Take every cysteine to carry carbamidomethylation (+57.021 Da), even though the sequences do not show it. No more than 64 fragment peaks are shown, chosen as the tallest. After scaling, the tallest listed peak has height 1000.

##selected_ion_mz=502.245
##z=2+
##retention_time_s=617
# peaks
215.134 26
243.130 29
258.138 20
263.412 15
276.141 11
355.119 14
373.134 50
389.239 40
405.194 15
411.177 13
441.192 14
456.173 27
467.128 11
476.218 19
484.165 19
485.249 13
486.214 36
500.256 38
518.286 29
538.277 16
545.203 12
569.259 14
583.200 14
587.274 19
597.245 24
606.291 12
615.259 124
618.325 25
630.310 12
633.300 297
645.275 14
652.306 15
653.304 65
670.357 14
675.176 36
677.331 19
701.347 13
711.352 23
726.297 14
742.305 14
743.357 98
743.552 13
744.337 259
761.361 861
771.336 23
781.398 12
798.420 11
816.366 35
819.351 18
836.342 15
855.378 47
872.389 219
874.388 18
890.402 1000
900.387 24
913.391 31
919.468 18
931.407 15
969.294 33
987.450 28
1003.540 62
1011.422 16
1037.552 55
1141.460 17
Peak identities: 389.239 y3 +IEK, 518.286 y4 +E, 633.300 y5 +D, 761.361 y6 +Q, 890.402 y7 +E, 243.130 b2 +IE, 486.214 b4 +QD, 615.259 b5 +E, 258.138 y2-H2O, 743.357 y6-H2O, 744.337 y6-NH3, 872.389 y7-H2O, 597.245 b5-H2O, 215.134 a2, 355.119 int(EQD-H2O), 373.134 int(EQD)
Ranked matches:
* IEQDEIEK 99%
Calculated monoisotopic mass: 1002.4870 Da
Explained intensity: 75%
Backbone bonds with an ion: 5 of 7
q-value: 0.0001
Protein match: Endocytosis protein 3 (PDIGIT_LOCUS7117, A0A9W4UGW1)
Residues: 6-13
Species: Periconia digitata

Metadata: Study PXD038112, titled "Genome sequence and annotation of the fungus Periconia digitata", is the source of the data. The sample was obtained from Periconia digitata. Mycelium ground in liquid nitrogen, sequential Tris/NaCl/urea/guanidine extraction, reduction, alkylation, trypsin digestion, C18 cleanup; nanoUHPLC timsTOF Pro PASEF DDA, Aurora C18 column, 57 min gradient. Sample details: strain: Y3 (CNCM I-4278); material: mycelium. Proteins were subjected to digestion with trypsin. Measurements were performed with timsTOF Pro as the instrument.